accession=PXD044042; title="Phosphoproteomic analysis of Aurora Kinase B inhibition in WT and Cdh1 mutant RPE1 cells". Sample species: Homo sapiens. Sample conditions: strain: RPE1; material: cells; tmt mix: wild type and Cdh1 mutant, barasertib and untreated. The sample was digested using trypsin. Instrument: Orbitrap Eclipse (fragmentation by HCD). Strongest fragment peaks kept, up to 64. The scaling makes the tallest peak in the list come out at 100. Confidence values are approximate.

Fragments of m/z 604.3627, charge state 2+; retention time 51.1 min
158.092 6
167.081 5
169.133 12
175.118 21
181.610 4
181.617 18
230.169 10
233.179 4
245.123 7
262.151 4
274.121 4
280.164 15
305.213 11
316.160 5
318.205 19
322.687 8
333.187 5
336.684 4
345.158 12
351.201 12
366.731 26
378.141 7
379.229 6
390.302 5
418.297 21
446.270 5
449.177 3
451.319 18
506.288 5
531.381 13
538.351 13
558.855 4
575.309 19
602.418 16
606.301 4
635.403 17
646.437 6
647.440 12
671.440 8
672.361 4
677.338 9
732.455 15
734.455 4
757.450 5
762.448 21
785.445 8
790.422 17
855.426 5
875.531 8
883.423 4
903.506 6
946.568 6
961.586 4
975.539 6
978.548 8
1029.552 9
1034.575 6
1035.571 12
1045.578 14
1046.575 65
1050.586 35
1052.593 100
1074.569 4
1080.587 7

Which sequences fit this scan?
[+304.2071]-LLAC[+57.0215]IASR
How sure: 99%

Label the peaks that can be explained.
158.092 = y1-NH3 | 175.118 = y1 | 245.123 = y2-NH3 | 262.151 = y2 | 305.213 = whole tag | 316.160 = y3-NH3 | 333.187 = y3 | 345.158 = int(LAC[+57.0215]) | 390.302 = a1 | 418.297 = b1 | 446.270 = y4 | 531.381 = b2 | 602.418 = b3 | 606.301 = y5 | 677.338 = y6 | 734.455 = a4 | 762.448 = b4 | 790.422 = y7 | 875.531 = b5 | 946.568 = b6

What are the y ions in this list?
y1, y2, y3, y4, y5, y6 and y7.